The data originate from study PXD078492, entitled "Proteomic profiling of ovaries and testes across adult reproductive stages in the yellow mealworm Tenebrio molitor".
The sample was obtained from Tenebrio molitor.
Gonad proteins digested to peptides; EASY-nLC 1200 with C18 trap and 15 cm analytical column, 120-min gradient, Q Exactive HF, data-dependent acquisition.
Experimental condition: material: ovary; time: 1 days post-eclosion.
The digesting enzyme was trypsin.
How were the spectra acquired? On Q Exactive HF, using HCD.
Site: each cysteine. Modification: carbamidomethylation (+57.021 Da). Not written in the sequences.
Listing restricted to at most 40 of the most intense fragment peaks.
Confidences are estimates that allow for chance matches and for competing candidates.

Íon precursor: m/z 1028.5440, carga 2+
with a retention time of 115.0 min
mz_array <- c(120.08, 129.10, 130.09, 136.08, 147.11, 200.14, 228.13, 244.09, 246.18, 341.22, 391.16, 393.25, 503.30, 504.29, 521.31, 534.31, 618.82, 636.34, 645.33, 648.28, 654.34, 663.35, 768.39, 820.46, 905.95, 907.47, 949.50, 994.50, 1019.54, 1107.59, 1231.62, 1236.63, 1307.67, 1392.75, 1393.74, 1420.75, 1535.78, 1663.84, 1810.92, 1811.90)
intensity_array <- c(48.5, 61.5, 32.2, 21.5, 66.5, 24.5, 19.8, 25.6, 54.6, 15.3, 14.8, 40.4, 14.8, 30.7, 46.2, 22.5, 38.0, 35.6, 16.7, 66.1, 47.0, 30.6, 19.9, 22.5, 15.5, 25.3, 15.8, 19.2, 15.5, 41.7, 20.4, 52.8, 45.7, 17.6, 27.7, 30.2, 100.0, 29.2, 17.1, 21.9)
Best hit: YTLREPFSIEALDQFVK
Certainty: almost certain
Could also be: -
Modified residues: none; Molecular formula: C96H146N22O28; Calculated mass: 2055.0677 Da; Error: +2.8 ppm; Intensity explained: 86%; Bond coverage: 12 of 16; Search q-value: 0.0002; Protein: Xaa-Pro dipeptidase (GEV33_007111, A0A8J6HBC0); Taxon: Tenebrio molitor; Residues the ladder does not order: Y1-R4, P6-F7
Fragment annotation:
  120.08 imm. F
  129.10 y1-H2O
  130.09 y1-NH3
  136.08 imm. Y
  147.11 y1
  244.09 int. DQ
  246.18 y2
  391.16 int. DQF
  393.25 y3
  503.30 y4-H2O
  504.29 y4-NH3
  521.31 y4
  534.31 b4
  618.82 b10²⁺
  636.34 y5
  645.33 int. PFSIEA
  654.34 b11²⁺
  663.35 b5
  768.39 b13²⁺
  820.46 y7
  905.95 b15²⁺
  907.47 b7
  949.50 y8
  994.50 b8
  1019.54 precursor-H2O²⁺
  1107.59 b9
  1236.63 b10
  1307.67 b11
  1392.75 a12
  1393.74 y12
  1420.75 b12
  1535.78 b13
  1663.84 b14